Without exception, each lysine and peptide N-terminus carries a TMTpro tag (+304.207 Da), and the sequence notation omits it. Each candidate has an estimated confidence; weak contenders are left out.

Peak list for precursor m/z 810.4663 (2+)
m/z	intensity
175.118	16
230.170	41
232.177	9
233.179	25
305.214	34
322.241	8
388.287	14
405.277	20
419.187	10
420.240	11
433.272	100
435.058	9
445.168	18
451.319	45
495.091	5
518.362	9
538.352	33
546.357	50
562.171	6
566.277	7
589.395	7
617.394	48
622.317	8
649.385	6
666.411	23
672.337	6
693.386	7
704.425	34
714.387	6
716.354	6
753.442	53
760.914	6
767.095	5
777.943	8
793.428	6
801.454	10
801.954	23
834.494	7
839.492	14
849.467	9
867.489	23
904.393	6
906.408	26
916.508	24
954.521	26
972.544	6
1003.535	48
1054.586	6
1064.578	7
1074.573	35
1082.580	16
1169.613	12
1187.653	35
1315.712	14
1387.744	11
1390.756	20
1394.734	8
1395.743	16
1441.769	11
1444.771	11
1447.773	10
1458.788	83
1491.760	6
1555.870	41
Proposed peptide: QLASYSQSK (near certain, 99%)
Elemental formula: C59[13C]14H120N14[15N]4O22 | Calculated monoisotopic mass: 1618.9176 Da | Error: +0.3 ppm | Explained intensity: 59% | Taxon: Mus musculus | Residues the ladder does not order: none
Explained peaks:
  305.214 tag ion
  405.277 a1
  433.272 b1
  451.319 y1
  518.362 a2
  538.352 y2
  546.357 b2
  589.395 a3
  617.394 b3
  649.385 y3-NH3
  666.411 y3
  704.425 b4
  753.442 y4
  801.454 p-H2O++
  801.954 p-NH3++
  839.492 a5
  867.489 b5
  916.508 y5
  954.521 b6
  1003.535 y6
  1054.586 a7
  1064.578 b7-H2O
  1074.573 y7
  1082.580 b7
  1169.613 b8
  1187.653 y8

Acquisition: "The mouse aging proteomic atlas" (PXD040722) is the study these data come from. This sample is of Mus musculus origin. Recorded for this sample: strain: C57BL/6J; genotype: wild type; mixed in run: ages 6, 15, 24 and 30 months. The protein sample was treated with trypsin for digestion. The instrument was Orbitrap Fusion Lumos.